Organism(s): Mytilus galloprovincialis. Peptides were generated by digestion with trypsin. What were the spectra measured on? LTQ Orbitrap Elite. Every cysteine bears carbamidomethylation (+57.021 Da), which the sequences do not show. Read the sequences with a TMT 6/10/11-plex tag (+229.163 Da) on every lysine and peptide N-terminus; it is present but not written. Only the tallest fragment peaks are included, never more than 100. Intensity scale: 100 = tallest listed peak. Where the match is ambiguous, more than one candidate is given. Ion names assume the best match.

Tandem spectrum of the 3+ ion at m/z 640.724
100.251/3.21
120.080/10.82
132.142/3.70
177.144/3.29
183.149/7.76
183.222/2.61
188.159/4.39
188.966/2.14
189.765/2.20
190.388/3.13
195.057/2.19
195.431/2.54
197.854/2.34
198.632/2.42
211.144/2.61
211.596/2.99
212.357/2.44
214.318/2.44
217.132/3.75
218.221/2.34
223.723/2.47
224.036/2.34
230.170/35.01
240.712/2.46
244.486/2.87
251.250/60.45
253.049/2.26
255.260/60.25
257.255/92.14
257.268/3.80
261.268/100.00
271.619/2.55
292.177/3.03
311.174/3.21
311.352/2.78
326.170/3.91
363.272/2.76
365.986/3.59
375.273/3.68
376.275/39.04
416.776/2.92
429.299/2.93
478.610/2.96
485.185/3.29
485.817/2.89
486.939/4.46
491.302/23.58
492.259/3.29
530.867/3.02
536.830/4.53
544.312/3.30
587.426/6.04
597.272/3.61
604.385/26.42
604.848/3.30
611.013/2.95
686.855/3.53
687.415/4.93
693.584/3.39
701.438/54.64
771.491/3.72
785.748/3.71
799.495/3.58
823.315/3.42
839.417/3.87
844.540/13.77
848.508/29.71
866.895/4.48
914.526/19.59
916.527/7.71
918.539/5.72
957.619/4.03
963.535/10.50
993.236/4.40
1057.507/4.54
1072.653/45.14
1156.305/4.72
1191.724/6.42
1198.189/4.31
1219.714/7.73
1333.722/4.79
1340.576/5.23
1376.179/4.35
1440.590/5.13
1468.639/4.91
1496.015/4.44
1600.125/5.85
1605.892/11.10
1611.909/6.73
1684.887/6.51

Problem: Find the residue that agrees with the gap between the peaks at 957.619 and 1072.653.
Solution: The spacing comes out at 115.034. That corresponds to aspartate (D), residue mass 115.027.

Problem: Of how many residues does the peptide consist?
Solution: It has 10 residues.

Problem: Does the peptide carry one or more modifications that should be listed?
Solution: No.

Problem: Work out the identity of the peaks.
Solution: y1 = 376.275 | y2 = 491.302 | y3 = 604.385 | y4 = 701.438 | y5 = 848.508 | y6 = 963.535 | y9 = 1333.722 | b1 = 587.426 | b3 = 844.540 | b4 = 957.619 | b5 = 1072.653 | b5^2+ = 536.830 | b6 = 1219.714 | a6 = 1191.724 | internal-PLD = 326.170 | immonium F = 120.080 | cleaved tag = 230.170

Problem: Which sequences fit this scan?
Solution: KWALDFPLDK
Confidence: 0.99

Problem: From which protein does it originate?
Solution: Uncharacterized protein (MGAL_10B008668, A0A8B6BGP5), residues 14 to 23.

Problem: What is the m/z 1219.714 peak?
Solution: The ion observed at m/z 1219.714 is b6. It represents the first 6 residues (KWALDF), charge 1+.